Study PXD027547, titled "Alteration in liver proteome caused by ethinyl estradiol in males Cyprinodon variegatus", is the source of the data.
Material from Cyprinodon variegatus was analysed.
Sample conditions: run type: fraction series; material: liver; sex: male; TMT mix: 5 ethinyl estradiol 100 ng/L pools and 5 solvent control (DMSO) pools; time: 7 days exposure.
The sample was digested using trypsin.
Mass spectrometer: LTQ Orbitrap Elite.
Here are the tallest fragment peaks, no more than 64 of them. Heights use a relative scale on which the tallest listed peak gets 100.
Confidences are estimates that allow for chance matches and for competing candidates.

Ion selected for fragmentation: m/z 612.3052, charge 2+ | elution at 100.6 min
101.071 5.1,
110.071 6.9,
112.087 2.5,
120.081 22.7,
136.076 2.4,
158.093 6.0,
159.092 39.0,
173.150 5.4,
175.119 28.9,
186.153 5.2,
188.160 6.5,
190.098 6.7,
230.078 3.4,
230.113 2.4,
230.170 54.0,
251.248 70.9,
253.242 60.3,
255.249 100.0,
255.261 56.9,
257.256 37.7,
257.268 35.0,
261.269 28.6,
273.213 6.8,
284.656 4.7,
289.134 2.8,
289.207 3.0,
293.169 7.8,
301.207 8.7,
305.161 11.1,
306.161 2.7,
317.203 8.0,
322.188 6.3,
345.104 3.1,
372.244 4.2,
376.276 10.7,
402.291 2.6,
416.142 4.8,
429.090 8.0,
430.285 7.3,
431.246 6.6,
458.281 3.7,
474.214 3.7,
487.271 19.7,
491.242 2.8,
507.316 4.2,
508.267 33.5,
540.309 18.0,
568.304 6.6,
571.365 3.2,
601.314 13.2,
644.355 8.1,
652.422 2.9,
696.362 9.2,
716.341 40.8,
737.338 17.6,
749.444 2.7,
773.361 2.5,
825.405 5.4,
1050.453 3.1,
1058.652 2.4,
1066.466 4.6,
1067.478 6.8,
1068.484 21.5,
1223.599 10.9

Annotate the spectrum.
mz,ion
175.119,y1 +R
322.188,y2 +F
508.267,y3 +W
737.338,y5 +ND
301.207,b1 +(tmt)-A
372.244,b2 +A
487.271,b3 +D
601.314,b4 +N
716.341,b5 +D
158.093,y1-NH3
305.161,y2-NH3
491.242,y3-NH3
273.213,a1
1223.599,precursor
345.104,int(DND)
416.142,int(ADND)
112.087,imm. R-NH3
120.081,imm. F
159.092,imm. W
230.170,cleaved tag

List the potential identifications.
(tmt)-AADNDWFR (very strong)